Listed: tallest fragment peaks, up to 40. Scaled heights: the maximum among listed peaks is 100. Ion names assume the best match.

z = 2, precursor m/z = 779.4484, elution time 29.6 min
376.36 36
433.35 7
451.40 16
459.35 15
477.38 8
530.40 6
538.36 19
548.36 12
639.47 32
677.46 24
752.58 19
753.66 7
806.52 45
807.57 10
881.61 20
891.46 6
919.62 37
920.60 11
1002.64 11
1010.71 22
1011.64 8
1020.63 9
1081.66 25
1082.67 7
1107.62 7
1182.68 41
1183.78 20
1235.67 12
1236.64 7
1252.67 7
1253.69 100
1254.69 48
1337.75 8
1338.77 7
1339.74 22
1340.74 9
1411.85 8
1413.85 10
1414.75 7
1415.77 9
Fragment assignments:
451.40  y1 +K[iTRAQ8plex]
538.36  y2 +S
639.47  y3 +T
752.58  y4 +I
881.61  y5 +E
1010.71  y6 +E
1081.66  y7 +A
1182.68  y8 +T
376.36  b1 +[iTRAQ8plex]-A
477.38  b2 +T
548.36  b3 +A
677.46  b4 +E
806.52  b5 +E
919.62  b6 +I
1020.63  b7 +T
1107.62  b8 +S
433.35  y1-H2O
459.35  b2-H2O
530.40  b3-H2O
1002.64  b7-H2O
753.66  y4 M+1
807.57  b5 M+1
920.60  b6 M+1
1011.64  y6 M+1
1082.67  y7 M+1
1183.78  y8 M+1
Possible peptides:
1. [iTRAQ8plex]-ATAEEITSK[iTRAQ8plex] (confidence 99%)
PTMs: an iTRAQ 8-plex tag on the N-terminus and an iTRAQ 8-plex tag on K9 | Theoretical neutral mass: 1556.8871 Da | Backbone bonds with an ion: 8 of 8 | Protein match: 2,4-dienoyl-CoA reductase [(3E)-enoyl-CoA-producing], mitochondrial (Decr1, Q64591) | Order taken from the database: none

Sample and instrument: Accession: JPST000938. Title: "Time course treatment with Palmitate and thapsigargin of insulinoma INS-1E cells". Sample source (organism): Rattus rattus. The enzyme used for digestion was trypsin. Which instrument and fragmentation? LTQ Orbitrap Velos and CID. Low-resolution MS/MS; allow 0.5 m/z on fragment masses.